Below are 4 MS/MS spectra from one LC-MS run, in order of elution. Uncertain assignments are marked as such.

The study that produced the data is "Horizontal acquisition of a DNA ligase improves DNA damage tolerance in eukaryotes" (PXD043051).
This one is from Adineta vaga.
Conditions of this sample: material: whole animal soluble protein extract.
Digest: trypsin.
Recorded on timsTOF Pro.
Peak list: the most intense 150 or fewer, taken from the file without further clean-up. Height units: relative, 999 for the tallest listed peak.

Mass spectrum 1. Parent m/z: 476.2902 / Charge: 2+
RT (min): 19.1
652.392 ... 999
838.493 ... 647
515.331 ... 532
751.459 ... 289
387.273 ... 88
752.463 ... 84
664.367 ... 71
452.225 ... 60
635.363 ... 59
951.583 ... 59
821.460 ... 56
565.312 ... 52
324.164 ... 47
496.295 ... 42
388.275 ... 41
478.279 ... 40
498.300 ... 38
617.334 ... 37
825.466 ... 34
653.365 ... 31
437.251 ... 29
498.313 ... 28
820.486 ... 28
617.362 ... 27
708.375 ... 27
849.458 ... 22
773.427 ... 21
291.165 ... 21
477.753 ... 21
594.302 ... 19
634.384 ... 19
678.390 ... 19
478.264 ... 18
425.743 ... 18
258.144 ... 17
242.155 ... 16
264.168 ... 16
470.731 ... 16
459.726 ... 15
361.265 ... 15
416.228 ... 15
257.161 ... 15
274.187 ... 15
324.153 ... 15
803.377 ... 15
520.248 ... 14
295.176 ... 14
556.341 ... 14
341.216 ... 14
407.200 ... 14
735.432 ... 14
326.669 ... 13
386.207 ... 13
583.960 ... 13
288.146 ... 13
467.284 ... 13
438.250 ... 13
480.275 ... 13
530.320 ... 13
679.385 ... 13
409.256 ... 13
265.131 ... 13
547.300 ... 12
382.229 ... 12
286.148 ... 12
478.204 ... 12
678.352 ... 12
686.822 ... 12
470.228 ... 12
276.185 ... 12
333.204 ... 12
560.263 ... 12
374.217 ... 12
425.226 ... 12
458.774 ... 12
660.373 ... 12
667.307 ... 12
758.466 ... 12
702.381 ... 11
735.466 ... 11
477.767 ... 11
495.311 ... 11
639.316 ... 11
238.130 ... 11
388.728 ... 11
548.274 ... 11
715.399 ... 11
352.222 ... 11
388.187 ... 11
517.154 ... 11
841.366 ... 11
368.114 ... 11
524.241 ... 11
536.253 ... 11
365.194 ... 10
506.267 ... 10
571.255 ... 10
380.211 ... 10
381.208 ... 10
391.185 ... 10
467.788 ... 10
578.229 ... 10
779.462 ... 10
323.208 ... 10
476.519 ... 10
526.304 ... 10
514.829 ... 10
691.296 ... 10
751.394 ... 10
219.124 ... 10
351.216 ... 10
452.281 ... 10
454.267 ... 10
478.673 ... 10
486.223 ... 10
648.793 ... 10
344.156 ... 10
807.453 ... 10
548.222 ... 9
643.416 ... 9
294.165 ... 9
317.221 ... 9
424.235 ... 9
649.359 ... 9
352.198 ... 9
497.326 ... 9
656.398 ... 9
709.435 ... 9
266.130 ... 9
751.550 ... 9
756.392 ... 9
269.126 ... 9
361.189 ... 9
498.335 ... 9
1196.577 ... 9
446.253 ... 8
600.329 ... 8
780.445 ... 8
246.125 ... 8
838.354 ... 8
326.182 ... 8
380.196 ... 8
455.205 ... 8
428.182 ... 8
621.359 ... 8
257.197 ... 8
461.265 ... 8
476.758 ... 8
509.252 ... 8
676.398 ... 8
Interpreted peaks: {"652.392": "y5", "838.493": "y7", "515.331": "y4", "751.459": "y6", "387.273": "y3", "752.463": "y6 iso1", "452.225": "internal-SVHQ", "635.363": "y5-NH3", "821.460": "y7-NH3", "565.312": "b5", "388.275": "y3 iso1", "478.279": "internal-VHQI", "498.300": "y4-NH3", "437.251": "b4", "820.486": "y7-H2O", "678.390": "b6", "257.161": "y2-NH3", "274.187": "y2", "467.284": "parent-H2O^2+", "438.250": "b4 iso1", "409.256": "a4", "547.300": "b5-H2O", "365.194": "internal-VHQ", "467.788": "parent-H2O^2+ iso1"}
Top candidate: ISVHQIVR
How sure: near certain, 99%
Modifications: none
Backbone bonds with an ion: 6 of 7

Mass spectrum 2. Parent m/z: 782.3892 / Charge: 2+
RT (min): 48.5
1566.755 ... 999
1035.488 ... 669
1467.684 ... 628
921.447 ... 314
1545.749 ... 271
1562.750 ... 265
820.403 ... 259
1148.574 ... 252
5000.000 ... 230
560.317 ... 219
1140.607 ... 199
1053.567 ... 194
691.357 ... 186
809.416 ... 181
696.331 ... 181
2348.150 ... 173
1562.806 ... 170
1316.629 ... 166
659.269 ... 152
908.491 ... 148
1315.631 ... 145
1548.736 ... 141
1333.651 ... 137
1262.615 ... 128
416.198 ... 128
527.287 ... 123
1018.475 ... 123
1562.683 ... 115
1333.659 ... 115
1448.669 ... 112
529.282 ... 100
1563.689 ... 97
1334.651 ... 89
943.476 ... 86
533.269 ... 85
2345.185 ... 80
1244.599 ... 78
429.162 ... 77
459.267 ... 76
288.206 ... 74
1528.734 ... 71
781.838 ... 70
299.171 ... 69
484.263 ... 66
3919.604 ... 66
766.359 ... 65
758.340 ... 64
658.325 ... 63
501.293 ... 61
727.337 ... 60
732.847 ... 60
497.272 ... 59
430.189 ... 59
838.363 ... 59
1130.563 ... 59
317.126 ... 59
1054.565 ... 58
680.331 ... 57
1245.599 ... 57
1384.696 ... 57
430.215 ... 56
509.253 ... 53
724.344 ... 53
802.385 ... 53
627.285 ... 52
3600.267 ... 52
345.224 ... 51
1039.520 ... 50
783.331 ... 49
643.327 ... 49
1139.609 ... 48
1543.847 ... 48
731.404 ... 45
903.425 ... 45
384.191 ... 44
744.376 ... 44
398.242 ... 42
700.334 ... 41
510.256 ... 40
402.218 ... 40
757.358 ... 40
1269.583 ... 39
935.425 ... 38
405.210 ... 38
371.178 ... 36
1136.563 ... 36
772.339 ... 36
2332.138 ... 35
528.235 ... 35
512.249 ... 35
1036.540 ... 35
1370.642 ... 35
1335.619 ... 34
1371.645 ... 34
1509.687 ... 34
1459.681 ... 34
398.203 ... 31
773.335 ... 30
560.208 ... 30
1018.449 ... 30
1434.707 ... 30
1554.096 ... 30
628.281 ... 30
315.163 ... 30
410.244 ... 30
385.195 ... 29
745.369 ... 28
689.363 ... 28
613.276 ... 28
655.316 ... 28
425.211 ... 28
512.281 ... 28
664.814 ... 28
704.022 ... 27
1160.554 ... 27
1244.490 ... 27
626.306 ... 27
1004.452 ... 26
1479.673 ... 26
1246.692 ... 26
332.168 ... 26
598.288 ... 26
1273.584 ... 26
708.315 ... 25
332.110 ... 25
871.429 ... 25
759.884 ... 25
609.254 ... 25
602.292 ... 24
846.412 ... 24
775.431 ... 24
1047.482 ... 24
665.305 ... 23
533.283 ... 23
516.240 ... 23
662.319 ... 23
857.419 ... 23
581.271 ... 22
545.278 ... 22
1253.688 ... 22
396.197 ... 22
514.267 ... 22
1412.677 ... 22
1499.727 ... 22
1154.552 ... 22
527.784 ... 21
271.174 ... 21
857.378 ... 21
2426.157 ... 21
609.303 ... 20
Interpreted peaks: {"1035.488": "y9", "921.447": "y8", "820.403": "y7", "1148.574": "y10", "560.317": "y5", "691.357": "y6", "1316.629": "y12-NH3", "1315.631": "y12-H2O", "1333.651": "y12", "1262.615": "y11", "416.198": "b4", "1018.475": "y9-NH3", "529.282": "b5", "1334.651": "y12 iso1", "1244.599": "y11-H2O", "459.267": "y4", "288.206": "y2", "299.171": "internal-ANL", "658.325": "y12-H2O^2+", "727.337": "b7-NH3", "732.847": "y13^2+", "1130.563": "y10-H2O", "317.126": "internal-MAN", "1245.599": "y11-H2O iso1", "430.215": "internal-MANL", "724.344": "y13-NH3^2+", "802.385": "y7-H2O", "345.224": "y3", "643.327": "b6", "903.425": "y8-H2O", "744.376": "b7", "512.249": "b5-NH3", "626.306": "b6-NH3", "1004.452": "b9", "271.174": "y2-NH3"}
Top candidate: VMANLNTEMTNGLR
How sure: near certain, 99%
Modifications: none
Backbone bonds with an ion: 12 of 13

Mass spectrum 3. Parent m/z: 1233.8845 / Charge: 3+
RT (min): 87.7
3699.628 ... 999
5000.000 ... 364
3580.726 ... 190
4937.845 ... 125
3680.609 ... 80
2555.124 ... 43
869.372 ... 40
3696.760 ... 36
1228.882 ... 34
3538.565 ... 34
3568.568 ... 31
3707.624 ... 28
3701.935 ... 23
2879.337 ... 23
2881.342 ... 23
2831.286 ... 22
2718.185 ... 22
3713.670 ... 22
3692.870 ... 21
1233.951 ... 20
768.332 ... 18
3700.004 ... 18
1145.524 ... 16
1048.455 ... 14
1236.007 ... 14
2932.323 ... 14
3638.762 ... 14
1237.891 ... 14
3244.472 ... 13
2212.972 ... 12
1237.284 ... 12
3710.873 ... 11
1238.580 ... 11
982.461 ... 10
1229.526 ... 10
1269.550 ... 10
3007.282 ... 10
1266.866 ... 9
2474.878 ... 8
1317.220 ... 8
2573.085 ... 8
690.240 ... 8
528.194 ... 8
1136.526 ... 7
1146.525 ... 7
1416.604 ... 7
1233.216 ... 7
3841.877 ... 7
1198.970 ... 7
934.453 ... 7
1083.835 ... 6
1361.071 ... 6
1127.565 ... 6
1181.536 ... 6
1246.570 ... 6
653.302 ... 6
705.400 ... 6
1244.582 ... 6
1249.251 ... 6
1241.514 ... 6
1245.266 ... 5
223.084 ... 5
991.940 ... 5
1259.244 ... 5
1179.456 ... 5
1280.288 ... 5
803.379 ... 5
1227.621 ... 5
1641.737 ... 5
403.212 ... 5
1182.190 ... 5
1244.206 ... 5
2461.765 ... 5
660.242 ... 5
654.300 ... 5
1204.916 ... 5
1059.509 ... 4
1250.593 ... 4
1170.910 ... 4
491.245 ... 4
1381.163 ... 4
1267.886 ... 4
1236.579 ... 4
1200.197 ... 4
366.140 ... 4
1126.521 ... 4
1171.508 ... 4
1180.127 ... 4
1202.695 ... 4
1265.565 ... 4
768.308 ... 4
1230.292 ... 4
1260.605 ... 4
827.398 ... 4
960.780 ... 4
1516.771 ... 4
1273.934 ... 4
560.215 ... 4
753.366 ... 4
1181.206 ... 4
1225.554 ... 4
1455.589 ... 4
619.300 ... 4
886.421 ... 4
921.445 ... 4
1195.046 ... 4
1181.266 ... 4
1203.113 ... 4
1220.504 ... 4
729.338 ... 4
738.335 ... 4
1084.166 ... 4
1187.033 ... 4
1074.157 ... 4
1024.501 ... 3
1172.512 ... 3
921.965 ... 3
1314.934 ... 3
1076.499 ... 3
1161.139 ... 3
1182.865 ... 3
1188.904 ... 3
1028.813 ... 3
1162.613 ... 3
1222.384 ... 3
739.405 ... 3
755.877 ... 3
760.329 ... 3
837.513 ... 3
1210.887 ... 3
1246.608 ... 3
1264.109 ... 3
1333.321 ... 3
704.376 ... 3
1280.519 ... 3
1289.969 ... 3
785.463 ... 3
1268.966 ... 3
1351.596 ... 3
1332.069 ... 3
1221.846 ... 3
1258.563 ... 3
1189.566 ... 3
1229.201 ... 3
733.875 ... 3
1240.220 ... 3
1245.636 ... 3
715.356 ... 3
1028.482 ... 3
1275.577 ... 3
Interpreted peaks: {"3699.628": "parent", "2555.124": "b22", "869.372": "y7", "2831.286": "b24", "2718.185": "b23", "768.332": "y6", "1145.524": "y9", "2932.323": "b25", "2212.972": "b19", "982.461": "y8", "1269.550": "b22-NH3^2+", "2573.085": "y21", "1146.525": "y9 iso1", "934.453": "b16^2+", "1127.565": "b10", "653.302": "y5", "803.379": "b14^2+", "654.300": "y5 iso1", "1171.508": "b20^2+", "753.366": "b7"}
Top candidate: WGTSLAHLNFPSYMYVDDDENVYITDYSNNR
How sure: toss-up, 60%

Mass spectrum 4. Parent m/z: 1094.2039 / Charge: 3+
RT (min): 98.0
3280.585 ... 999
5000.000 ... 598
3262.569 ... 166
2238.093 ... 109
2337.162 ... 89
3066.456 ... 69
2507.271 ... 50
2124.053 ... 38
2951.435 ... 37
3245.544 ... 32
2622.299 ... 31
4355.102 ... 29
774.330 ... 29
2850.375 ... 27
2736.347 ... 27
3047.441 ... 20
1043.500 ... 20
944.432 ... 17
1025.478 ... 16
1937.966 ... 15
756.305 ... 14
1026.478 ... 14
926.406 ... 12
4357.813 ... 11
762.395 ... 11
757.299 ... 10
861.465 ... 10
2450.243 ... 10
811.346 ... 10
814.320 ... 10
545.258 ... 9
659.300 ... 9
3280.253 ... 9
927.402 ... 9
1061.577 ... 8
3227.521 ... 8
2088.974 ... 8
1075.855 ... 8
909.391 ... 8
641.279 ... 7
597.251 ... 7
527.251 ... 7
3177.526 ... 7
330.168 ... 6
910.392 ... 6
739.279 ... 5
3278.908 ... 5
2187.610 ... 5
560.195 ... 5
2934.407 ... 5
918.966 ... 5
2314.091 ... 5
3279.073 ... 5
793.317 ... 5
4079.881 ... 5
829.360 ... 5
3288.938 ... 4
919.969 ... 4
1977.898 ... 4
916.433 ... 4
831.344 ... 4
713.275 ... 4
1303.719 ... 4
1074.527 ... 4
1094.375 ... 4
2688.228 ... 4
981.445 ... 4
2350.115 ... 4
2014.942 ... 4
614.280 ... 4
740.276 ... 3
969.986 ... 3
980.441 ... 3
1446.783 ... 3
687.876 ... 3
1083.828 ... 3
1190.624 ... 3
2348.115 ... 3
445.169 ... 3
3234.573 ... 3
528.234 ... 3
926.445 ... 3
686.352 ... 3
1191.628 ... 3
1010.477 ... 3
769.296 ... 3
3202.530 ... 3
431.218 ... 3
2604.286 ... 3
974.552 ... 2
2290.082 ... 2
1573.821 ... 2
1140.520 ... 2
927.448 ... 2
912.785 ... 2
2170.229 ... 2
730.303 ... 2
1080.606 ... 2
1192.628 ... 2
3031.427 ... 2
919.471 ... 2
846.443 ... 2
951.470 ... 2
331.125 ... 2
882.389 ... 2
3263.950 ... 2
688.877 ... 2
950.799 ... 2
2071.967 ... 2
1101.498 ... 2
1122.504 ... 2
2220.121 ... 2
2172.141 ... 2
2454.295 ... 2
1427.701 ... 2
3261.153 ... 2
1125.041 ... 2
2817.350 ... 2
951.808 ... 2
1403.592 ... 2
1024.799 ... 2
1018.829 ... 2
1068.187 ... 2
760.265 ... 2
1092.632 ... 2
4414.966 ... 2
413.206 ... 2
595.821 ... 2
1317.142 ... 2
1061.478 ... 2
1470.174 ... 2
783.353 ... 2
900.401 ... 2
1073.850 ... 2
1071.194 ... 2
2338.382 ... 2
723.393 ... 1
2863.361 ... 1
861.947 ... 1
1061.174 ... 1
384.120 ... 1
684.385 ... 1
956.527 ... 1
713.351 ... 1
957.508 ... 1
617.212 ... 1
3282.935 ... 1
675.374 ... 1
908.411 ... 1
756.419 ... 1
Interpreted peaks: {"3280.585": "parent", "2238.093": "y20", "2337.162": "y21", "3066.456": "y28", "2507.271": "y23", "2124.053": "y19", "2951.435": "y27", "2622.299": "y24", "774.330": "b7", "2850.375": "y26", "2736.347": "y25", "1043.500": "b10", "944.432": "b9", "1937.966": "y18", "762.395": "y7", "757.299": "b7-NH3", "861.465": "y8", "2450.243": "y22", "814.320": "b8-NH3", "545.258": "b5", "659.300": "b6", "1061.577": "y10", "527.251": "b5-H2O", "330.168": "b3", "2934.407": "y27-NH3", "918.966": "y17^2+", "919.969": "y17^2+ iso2", "1977.898": "b18", "916.433": "a9", "831.344": "b8", "1303.719": "y12", "687.876": "y13^2+", "1190.624": "y11", "445.169": "internal-DTNN", "528.234": "b5-NH3", "1191.628": "y11 iso1", "431.218": "b4", "2604.286": "y24-H2O", "974.552": "y9", "1140.520": "b11-NH3", "1192.628": "y11 iso2", "919.471": "y17^2+ iso1", "331.125": "internal-DTN", "413.206": "b4-H2O", "595.821": "y11^2+", "723.393": "y14^2+", "2863.361": "b26", "675.374": "y6"}
Top candidate: TLDTNNDGLVNWTDFEAAIESIVSKEEAAK
How sure: very likely, 90%
Modifications: none
Backbone bonds with an ion: 22 of 29